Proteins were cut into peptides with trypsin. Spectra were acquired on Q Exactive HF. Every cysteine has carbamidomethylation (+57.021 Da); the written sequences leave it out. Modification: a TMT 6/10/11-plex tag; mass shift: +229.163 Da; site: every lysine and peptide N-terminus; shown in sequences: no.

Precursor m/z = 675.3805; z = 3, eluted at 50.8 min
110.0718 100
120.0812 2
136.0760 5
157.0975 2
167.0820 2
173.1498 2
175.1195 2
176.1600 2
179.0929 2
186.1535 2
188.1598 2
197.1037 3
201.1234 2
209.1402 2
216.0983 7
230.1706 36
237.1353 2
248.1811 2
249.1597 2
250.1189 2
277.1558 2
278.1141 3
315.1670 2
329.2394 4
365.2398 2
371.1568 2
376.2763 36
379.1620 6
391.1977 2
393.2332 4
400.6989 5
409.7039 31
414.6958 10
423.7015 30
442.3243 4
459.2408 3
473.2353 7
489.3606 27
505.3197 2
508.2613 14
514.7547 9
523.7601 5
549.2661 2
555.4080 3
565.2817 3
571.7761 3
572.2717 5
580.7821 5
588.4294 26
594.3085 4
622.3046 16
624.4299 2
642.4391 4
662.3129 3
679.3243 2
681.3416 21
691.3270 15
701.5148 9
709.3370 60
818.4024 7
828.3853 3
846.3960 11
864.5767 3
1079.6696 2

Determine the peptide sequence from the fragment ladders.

The neutral mass is 2023.120 Da for the 3+ precursor at m/z 675.3805.

Reading from the C-terminal end, the y series starts at water plus a proton (19.018):
y1 376.2763: +357.2585 = K(+229.16)
y2 489.3606: +113.0843 = L/I
y3 588.4294: +99.0688 = V
y4 701.5148: +113.0854 = L/I
y5 864.5767: +163.0619 = Y
y7 1079.6696: +215.0929 = a gap that fits N + T, or Q + S (order open)
The last y ion falls 944.46 short of MH+, which corresponds to a gap that this step does not resolve

b series from the N-terminal end, starting value H+ (1.007):
b1 393.2332: +392.2259 = Y with the terminal +229.16
b2 508.2613: +115.0281 = D
b3 565.2817: +57.0204 = G
b4 622.3046: +57.0229 = G
b5 709.3370: +87.0324 = S
b6 846.3960: +137.0590 = H

Joining the ladders at b 846.3960 and y 1079.6696: 99.07 = V

What the steps support is YDGGSHV<gap 215.0929>YLVLK; they leave the rest open. Any L could be I.

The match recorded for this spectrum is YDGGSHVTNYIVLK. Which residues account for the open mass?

The gap of 215.0929 is TN, calculated 215.091.
Total: 2023.114 Da calculated, 2023.120 Da from the precursor.

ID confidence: 0.99
Peak assignments: H immonium 110.0718, Y immonium 136.0760, int VT 201.1234, int HV-CO 209.1402, int TN 216.0983, tag ion 230.1706, int HV 237.1353, int YI-CO 249.1597, int NY-CO 250.1189, int YI 277.1558, int NY 278.1141, int VTN 315.1670, a1 365.2398, y1 376.2763, int TNY 379.1620, int NYI 391.1977, b1 393.2332, b6-H2O²⁺ 414.6958, b6²⁺ 423.7015, b7²⁺ 473.2353, y2 489.3606, b2 508.2613, b8-H2O²⁺ 514.7547, b8²⁺ 523.7601, b3 565.2817, b9-H2O²⁺ 571.7761, b9-NH3²⁺ 572.2717, b9²⁺ 580.7821, y3 588.4294, a4 594.3085, b4 622.3046, b10²⁺ 662.3129, a5 681.3416, b5-H2O 691.3270, y4 701.5148, b5 709.3370, a6 818.4024, b6-H2O 828.3853, b6 846.3960, y5 864.5767, y7 1079.6696